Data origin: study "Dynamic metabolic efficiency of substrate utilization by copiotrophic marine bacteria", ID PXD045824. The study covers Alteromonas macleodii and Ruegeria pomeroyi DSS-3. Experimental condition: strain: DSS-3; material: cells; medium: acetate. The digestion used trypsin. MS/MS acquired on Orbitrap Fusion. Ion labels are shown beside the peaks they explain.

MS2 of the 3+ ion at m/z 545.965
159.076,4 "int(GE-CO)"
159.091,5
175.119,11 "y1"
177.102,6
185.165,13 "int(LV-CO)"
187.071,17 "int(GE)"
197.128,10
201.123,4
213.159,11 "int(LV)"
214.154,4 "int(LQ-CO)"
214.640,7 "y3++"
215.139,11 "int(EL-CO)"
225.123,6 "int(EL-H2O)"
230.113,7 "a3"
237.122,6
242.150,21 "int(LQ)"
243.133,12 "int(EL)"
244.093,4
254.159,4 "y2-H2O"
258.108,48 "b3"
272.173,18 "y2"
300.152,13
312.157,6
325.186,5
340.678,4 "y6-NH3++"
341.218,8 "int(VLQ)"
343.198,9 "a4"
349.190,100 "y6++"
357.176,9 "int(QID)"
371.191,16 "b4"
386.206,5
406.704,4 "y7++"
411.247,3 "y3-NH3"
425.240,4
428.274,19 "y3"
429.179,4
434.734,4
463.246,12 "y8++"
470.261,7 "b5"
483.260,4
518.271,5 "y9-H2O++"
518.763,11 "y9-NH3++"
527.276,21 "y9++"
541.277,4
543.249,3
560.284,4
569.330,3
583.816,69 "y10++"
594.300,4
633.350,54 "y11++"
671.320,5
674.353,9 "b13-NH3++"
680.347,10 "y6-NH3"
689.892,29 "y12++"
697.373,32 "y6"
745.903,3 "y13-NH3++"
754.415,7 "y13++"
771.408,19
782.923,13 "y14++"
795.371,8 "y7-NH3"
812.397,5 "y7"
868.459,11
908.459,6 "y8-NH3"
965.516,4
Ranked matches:
  AGELVLQIDGPDRPR (prob. 99%)
PTMs: none
Elemental formula: C70H118N22O23
Calculated mass: 1634.8740 Da
Bonds covered: 12 of 14
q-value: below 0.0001
Protein match: ATP-dependent Clp protease, ATP-binding subunit ClpA (clpA, Q5LNN4)
Observed mass: 1634.873 Da
Order not fixed by the main ion series: G10-D12